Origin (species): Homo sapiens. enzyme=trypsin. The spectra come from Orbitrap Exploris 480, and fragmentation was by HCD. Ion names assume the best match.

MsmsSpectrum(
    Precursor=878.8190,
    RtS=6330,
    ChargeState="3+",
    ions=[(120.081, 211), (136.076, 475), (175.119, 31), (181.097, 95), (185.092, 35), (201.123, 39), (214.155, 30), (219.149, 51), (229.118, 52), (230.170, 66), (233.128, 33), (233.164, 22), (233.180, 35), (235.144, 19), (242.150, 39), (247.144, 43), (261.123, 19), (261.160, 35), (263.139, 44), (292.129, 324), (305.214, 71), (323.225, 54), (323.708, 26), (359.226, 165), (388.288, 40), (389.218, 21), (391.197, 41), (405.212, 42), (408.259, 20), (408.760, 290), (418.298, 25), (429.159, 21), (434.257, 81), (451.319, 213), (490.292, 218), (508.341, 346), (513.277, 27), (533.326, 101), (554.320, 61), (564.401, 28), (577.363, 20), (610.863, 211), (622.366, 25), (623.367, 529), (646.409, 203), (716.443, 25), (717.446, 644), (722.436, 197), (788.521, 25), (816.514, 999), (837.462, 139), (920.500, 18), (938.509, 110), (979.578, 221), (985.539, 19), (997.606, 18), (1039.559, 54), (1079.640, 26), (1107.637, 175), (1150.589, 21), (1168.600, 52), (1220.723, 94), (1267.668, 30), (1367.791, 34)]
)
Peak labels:
451.319  y1 +K[+304.2071]
508.341  y2 +G
623.367  y3 +N[+0.9840]
722.436  y4 +V
837.462  y5 +D
938.509  y6 +T
1039.559  y7 +T
1168.600  y8 +E
1267.668  y9 +V
434.257  b1 +[+304.2071]-E
533.326  b2 +V
646.409  b3 +I
717.446  b4 +A
816.514  b5 +V
979.578  b6 +Y
1107.637  b7 +Q
1220.723  b8 +L
1367.791  b9 +F
920.500  y6-H2O
1150.589  y8-H2O
788.521  a5
1079.640  a7
201.123  VE-CO internal
214.155  QL-CO internal
219.149  FV-CO internal
229.118  VE internal
233.164  LF-CO internal
235.144  VY-CO internal
242.150  QL internal
247.144  FV internal
261.160  LF internal
263.139  VY internal
292.129  YQ internal
389.218  QLF internal
391.197  VYQ internal
405.212  YQL internal
120.081  imm F
136.076  imm Y
305.214  whole tag
Suggested sequence: [+304.2071]-EVIAVYQLFVETTDVN[+0.9840]GK[+304.2071] (confidence 99%)
Modifications: a TMTpro tag on the N-terminus, deamidation on N16 and a TMTpro tag on K18
Error: -3.7 ppm
Intensity explained: 78%
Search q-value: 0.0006
Organism: Homo sapiens
Neutral mass: 2633.435 Da
Order taken from the database: none